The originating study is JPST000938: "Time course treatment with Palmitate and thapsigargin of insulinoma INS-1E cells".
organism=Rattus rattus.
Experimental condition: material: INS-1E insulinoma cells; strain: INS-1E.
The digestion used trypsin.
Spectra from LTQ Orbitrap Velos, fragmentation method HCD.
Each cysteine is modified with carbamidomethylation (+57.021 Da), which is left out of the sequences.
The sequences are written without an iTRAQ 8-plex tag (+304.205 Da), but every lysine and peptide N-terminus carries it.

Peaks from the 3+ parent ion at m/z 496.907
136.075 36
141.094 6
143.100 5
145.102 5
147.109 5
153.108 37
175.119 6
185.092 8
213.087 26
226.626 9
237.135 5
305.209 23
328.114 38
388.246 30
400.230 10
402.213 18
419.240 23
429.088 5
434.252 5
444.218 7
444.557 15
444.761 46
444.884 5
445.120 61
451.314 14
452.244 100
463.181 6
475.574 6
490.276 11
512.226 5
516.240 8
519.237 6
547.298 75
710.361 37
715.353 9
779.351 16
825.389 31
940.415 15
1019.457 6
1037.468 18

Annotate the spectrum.
419.240 (y3 +PRF) | 490.276 (y4 +A) | 547.298 (y5 +G) | 710.361 (y6 +Y) | 825.389 (y7 +D) | 940.415 (y8 +D) | 1037.468 (y9 +P) | 519.237 (y9^2) | 452.244 (b1 +M(ox)) | 779.351 (b4 +PDD) | 402.213 (y3-17) | 1019.457 (y9-18) | 715.353 (b4-64) | 475.574 (precursor-64^3) | 185.092 (int. PD-28) | 213.087 (int. PD) | 328.114 (int. PDD) | 136.075 (imm Y) | 305.209 (intact tag)

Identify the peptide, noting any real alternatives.
M(ox)PDDYGAPRF (confidence 0.99)

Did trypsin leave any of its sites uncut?
1 found, after R9.